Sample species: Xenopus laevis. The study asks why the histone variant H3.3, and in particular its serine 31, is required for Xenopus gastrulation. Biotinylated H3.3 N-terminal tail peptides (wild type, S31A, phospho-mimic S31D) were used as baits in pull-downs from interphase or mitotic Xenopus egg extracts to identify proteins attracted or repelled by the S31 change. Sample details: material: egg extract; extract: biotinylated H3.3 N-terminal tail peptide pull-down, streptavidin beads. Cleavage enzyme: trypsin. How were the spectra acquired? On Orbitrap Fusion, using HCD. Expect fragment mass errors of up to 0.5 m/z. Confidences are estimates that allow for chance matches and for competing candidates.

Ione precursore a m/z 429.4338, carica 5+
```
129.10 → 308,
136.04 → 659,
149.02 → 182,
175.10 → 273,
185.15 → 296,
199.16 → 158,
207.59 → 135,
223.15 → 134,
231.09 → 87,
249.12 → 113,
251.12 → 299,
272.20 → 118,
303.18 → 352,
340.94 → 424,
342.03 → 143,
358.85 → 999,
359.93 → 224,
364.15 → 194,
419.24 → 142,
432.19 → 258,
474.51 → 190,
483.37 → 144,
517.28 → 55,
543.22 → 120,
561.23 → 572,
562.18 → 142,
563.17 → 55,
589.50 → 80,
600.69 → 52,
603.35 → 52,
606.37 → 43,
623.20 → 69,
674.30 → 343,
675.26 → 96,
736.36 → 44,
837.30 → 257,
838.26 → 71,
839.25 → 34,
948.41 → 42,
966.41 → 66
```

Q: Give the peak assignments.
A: 175.10 (y1 +R), 303.18 (y2 +K), 432.19 (y3 +E), 561.23 (y4 +E), 674.30 (y5 +L), 837.30 (y6 +Y), 419.24 (y6(2+)), 966.41 (y7 +E), 589.50 (b10(2+)), 543.22 (y4-18), 185.15 (a2), 136.04 (imm(Y)), 562.18 (y4 13C), 675.26 (y5 13C), 838.26 (y6 13C)

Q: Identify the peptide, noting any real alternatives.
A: {"VILHLKEDQTEYLEEKR": 0.99}